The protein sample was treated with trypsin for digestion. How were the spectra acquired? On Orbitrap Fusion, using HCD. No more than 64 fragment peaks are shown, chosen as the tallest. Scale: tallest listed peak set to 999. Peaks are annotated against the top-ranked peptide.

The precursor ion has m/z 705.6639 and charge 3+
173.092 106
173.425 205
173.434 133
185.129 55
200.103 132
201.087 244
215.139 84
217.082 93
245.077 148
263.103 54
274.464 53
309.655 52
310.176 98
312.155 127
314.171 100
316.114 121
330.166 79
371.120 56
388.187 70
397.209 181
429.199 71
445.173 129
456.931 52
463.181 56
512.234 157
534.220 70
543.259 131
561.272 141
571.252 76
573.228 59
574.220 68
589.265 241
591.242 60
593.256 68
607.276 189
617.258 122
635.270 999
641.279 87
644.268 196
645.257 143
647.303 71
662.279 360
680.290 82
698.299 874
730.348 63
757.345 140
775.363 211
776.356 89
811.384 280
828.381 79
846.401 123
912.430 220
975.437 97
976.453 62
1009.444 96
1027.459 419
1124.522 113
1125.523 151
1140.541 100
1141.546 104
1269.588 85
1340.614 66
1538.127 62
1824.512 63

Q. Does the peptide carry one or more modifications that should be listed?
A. The answer is no.

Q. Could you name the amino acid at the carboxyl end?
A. Lysine, symbol K.

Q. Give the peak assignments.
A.
173.092 → int EA-CO
185.129 → int AI
200.103 → b2
201.087 → int EA
215.139 → int TL
217.082 → int DT
245.077 → int DE
263.103 → int FD
310.176 → y2
312.155 → int LDT-H2O
314.171 → int EAI
316.114 → int DEA
330.166 → int LDT
397.209 → y3
429.199 → int DEAI
445.173 → b4-NH3
463.181 → int AFDE
512.234 → y4
573.228 → b5-H2O
574.220 → b5-NH3
591.242 → b5
641.279 → y5
644.268 → b6-H2O
645.257 → b6-NH3
662.279 → b6
680.290 → y6-H2O
698.299 → y6
757.345 → b7-H2O
775.363 → b7
811.384 → y7
828.381 → b8-H2O
846.401 → b8
912.430 → y8
975.437 → b9
1009.444 → y9-H2O
1027.459 → y9
1140.541 → y10
1141.546 → y10 isotope
1269.588 → y11
1340.614 → y12

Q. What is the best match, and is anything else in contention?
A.
1. QAFDEAIAELDTLGEDSYK, 99%

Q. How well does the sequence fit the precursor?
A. With a calculated m/z of 705.6637, the error comes to +0.3 ppm.

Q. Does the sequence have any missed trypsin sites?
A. There are none.

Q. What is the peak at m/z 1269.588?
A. The peak at m/z 1269.588 is assigned to y11, which represents the last 11 residues (ELDTLGEDSYK), charge 1+.